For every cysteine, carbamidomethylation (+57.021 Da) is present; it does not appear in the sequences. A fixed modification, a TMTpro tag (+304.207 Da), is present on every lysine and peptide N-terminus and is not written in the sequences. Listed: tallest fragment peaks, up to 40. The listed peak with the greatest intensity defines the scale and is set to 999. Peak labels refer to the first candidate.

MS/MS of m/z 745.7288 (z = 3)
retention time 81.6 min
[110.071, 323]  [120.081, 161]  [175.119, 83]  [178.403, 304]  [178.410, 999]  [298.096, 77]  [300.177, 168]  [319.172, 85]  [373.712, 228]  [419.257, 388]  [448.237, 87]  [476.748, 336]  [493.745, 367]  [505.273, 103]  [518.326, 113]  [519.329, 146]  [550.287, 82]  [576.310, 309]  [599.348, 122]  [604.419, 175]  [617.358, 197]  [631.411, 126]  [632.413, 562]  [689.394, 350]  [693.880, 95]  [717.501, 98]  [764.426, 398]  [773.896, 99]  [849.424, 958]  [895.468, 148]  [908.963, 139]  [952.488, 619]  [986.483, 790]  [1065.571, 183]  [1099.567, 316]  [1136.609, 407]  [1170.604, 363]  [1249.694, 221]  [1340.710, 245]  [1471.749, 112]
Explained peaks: 175.119 y1 +R | 319.172 y3 +GS | 505.273 y5 +SV | 576.310 y6 +A | 689.394 y7 +I | 849.424 y8 +C | 986.483 y9 +H | 493.745 y9++ | 1099.567 y10 +L | 550.287 y10++ | 1170.604 y11 +A | 1340.710 y13 +GL | 1471.749 y14 +M | 908.963 y17++ +PTF | 419.257 b1 +N | 617.358 b3 +PT | 764.426 b4 +F | 895.468 b5 +M | 952.488 b6 +G | 1065.571 b7 +L | 1136.609 b8 +A | 1249.694 b9 +L | 693.880 b10++ +H | 773.896 b11++ +C | 599.348 b3-H2O | 298.096 internal HC | 110.071 imm. H | 120.081 imm. F
Likeliest peptide: NPTFMGLALHCIASVGSR
Probability: 99%
Modifications: only the fixed ones
Monoisotopic mass: 2234.1625 Da
Precursor error: +0.9 ppm
Cleavages seen: 14 of 17
Neutral mass: 2234.165 Da
Residues the ladder does not order: P2-T3, S14-V15, G16-S17

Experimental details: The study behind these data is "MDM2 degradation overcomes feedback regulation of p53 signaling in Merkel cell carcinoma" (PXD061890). The origin of the sample is Homo sapiens. Protein cleavage by trypsin. Recorded with HCD fragmentation (instrument: Orbitrap Fusion Lumos).